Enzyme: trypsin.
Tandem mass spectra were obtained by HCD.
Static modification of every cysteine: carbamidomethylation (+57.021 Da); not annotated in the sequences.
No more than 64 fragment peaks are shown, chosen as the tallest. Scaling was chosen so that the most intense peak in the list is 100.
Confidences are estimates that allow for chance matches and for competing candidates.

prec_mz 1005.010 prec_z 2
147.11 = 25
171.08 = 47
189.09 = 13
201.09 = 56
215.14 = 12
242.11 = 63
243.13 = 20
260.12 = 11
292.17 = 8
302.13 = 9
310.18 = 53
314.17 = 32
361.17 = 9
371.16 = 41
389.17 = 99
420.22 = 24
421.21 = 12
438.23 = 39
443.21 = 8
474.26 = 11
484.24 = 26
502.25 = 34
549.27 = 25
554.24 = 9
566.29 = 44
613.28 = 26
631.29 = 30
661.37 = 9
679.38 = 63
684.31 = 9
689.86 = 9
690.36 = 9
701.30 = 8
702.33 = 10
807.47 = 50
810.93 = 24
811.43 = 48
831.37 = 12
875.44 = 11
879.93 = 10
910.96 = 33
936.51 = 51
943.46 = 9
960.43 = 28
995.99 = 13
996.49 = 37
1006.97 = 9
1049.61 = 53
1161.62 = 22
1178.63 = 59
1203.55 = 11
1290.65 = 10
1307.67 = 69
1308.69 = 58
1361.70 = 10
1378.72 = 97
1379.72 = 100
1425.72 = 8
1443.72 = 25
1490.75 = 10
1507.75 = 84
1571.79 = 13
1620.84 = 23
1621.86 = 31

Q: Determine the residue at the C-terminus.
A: That is lysine (K).

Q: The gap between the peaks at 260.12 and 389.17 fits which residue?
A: Observed difference: 129.05. Matching residue: glutamate (E). Residue mass: 129.04.

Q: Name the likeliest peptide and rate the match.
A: STAELEAEELEKLQQYK, 0.99

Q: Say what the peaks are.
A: y11 M+1 1379.72, b4 389.17, y11 1378.72, y12 1507.75, y10 1307.67, b3-H2O 242.11, y5 679.38, y9 1178.63, AE internal 201.09, y2 310.18, y8 1049.61, y7 936.51, y6 807.47, b2-H2O 171.08, y4 566.29, b4-H2O 371.16, y3 438.23, precursor-NH3++ 996.49, b5 502.25, y15++ 910.96, AEL internal 314.17, b6 631.29, b9 960.43, b6-H2O 613.28, b5-H2O 484.24, y1 147.11, y4-NH3 549.27, b13 1443.72, y3-H2O 420.22, y13++ 810.93, y13 1620.84, y9-NH3 1161.62, EL internal 243.13, b2 189.09, b14 1571.79, precursor-H2O++ 995.99, y3-NH3 421.21, b8 831.37, EL-CO internal 215.14, b3 260.12, y14++ 875.44, a5 474.26, y12-NH3 1490.75, y11-NH3 1361.70, b7 702.33, y10-NH3 1290.65, TAE internal 302.13, a4 361.17, y11++ M+1 690.36, y11++ 689.86, b7-H2O 684.31, y2-H2O 292.17, b13-H2O 1425.72

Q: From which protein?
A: Targeting protein for Xklp2 (TPX2, Q9ULW0), residues 385 to 401.

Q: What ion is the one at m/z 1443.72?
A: The identity of the m/z 1443.72 peak is b13: the first 13 residues (STAELEAEELEKL), charge 1+.

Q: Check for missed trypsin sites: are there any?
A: n = 1; after K12.